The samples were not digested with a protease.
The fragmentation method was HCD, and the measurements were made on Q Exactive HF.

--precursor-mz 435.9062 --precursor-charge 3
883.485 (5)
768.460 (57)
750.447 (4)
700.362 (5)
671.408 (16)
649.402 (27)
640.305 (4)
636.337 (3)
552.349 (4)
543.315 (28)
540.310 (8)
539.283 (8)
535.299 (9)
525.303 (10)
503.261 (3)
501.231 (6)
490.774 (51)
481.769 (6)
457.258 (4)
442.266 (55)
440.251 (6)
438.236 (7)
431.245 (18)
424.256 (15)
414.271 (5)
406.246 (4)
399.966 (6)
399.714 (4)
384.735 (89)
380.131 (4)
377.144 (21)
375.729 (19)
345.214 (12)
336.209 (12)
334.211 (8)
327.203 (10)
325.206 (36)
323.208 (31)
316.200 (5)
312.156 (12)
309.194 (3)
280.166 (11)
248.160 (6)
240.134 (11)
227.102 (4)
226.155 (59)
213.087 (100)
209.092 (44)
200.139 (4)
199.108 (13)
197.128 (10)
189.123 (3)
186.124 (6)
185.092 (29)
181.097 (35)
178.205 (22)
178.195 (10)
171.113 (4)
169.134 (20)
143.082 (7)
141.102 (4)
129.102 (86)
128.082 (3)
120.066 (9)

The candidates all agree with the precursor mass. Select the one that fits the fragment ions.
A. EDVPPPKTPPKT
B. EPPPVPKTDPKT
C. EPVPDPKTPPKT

C = EPVPDPKTPPKT. Matched b and y ions by option: 9 for A, 5 for B and 13 for C.

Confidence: 0.99
Labelled peaks:
120.07: y1
169.13: internal-PV-CO
185.09: internal-PD-CO
197.13: internal-PV
199.11: a2
209.09: b2-H2O
213.09: internal-PD
226.16: internal-PK
227.10: b2
248.16: y2
312.16: internal-VPD
323.21: internal-PPK
327.20: y3-H2O
336.21: y6 2+
345.21: y3
375.73: y7-H2O 2+
384.74: y7 2+
424.26: y4-H2O
438.24: internal-PDPK
442.27: y4
481.77: y9-H2O 2+
490.77: y9 2+
525.30: y5-H2O
539.28: internal-PDPKT
540.31: y10 2+
543.32: y5
636.34: internal-PDPKTP
649.40: internal-PKTPPK
671.41: y6
750.45: y7-H2O
768.46: y7
883.49: y8